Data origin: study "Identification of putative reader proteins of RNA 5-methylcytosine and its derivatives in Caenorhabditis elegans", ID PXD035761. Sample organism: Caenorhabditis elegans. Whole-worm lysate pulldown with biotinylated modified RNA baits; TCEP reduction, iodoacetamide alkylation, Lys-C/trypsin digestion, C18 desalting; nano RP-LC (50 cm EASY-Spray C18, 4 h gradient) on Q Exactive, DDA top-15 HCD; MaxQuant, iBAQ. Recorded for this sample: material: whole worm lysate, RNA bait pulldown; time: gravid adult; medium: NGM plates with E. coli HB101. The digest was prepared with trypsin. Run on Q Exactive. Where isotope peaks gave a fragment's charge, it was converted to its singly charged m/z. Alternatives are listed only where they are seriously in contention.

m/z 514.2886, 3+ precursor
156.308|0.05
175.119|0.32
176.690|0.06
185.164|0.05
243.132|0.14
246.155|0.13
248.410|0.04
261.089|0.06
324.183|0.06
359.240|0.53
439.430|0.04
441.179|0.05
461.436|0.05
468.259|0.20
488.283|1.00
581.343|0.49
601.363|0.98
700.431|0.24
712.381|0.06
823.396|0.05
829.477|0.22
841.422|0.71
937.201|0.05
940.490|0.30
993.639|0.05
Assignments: y1 = 175.119, internal LE = 243.132, y2 = 246.155, internal ME = 261.089, y3 = 359.240, b4 = 468.259, y4 = 488.283, b5 = 581.343, y5 = 601.363, y6 = 700.431, b6 = 712.381, y7 = 829.477, b7 = 841.422, b8 = 940.490
Possible identities:
1. KPNQLMEVLELAR | 0.99
Molecular formula: C67H117N19O20S
Theoretical neutral mass: 1539.8443 Da
Intensity explained: 91%
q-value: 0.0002
Protein match: Inositol hexakisphosphate and diphosphoinositol-pentakisphosphate kinase (F46F11.1, P91309)
Residues: 410-422
Organism: Caenorhabditis elegans
Residues whose order the peaks leave open: K1-Q4